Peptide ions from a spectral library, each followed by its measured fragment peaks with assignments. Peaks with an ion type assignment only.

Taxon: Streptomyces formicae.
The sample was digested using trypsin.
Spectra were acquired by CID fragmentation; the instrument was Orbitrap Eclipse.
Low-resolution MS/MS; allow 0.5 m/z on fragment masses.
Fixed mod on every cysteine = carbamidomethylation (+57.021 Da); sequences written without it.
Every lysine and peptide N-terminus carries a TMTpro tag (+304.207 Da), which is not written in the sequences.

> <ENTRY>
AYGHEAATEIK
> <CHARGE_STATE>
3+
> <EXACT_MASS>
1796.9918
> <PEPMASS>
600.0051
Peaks
431.8 [34.6%] b5++
451.3 [67.0%] y1+
452.3 [8.5%] y1+ iso1
467.3 [49.3%] b6++
502.7 [66.5%] b7++
539.2 [3.0%] b2+
544.2 [35.7%] b8-H2O++
553.3 [22.4%] b8++
564.5 [67.4%] y2+
565.4 [13.8%] y2+ iso1
578.4 [3.7%] b3-H2O+
594.0 [18.5%] parent-H2O+++
608.8 [27.5%] b9-H2O++
618.0 [100.0%] b9++
674.3 [44.2%] b10++
693.5 [25.7%] y3+
733.4 [7.2%] b4+
794.5 [33.4%] y4+
795.5 [9.0%] y4+ iso1
847.6 [3.7%] y5-H2O+
865.5 [13.2%] y5+
866.5 [4.9%] y5+ iso1
918.6 [2.3%] y6-H2O+
936.6 [8.2%] y6+
937.5 [2.6%] y6+ iso1
ID confidence: 99%

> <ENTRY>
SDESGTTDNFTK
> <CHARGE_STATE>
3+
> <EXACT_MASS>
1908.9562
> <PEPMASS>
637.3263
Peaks
451.3 [41.9%] y1+
452.3 [7.3%] y1+ iso1
482.7 [8.9%] b7-H2O++
507.3 [3.8%] b2+
515.3 [4.5%] y6++
552.4 [91.8%] y2+
606.3 [13.1%] b9++
670.8 [12.8%] b10-H2O++
679.8 [100.0%] b10++
699.4 [17.8%] y3+
721.8 [14.0%] b11-H2O++ or b11-NH3++
730.5 [28.9%] b11++
780.4 [3.6%] b5+
813.4 [2.6%] y4+
881.3 [7.8%] b6+
982.5 [2.5%] b7+
1097.5 [5.5%] b8+
1211.5 [3.4%] b9+
ID confidence: 99%

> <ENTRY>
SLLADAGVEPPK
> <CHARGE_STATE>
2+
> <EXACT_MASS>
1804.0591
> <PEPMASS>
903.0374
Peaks
392.1 [2.1%] b1+
451.4 [20.1%] y1+
505.4 [4.4%] b2+
548.3 [4.3%] y2+
618.4 [10.3%] b3+
645.4 [86.3%] y3+
646.4 [5.2%] y3+ iso1
689.5 [8.3%] b4+
756.5 [14.8%] y4-H2O+
774.5 [10.3%] y4+
804.5 [26.4%] b5+
805.6 [4.4%] b5+ iso1
873.4 [2.2%] y5+
875.5 [12.9%] b6+
876.5 [1.7%] b6+ iso1
894.0 [3.1%] parent-H2O++
930.5 [11.9%] y6+
932.5 [5.6%] b7+
1001.6 [20.0%] y7+
1002.5 [1.6%] y7+ iso1
1003.5 [3.7%] a8+
1031.6 [21.1%] b8+
1032.7 [3.3%] b8+ iso1
1116.6 [9.4%] y8+
1160.6 [100.0%] b9+
1161.6 [12.3%] b9+ iso1
1187.6 [9.3%] y9+
1257.7 [3.0%] b10+
1300.7 [4.1%] y10+
ID confidence: 99%

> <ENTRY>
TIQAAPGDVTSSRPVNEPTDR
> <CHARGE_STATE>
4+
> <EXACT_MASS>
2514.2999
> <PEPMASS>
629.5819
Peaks
324.1 [15.1%] b3++
359.7 [35.4%] b4++
395.2 [25.9%] b5++
406.3 [3.1%] b1+
519.3 [9.4%] b2+
542.2 [3.1%] y9++
576.4 [100.0%] y16+++
647.4 [7.8%] b3+
679.8 [6.4%] y12++
718.4 [7.1%] b4+
719.5 [1.4%] b4+ iso1
786.8 [2.5%] y14++
789.5 [25.2%] b5+
790.4 [7.5%] b5+ iso1
815.4 [3.0%] y15++
863.9 [88.8%] y16++
899.4 [2.1%] y17++
934.9 [6.3%] y18++
ID confidence: 99%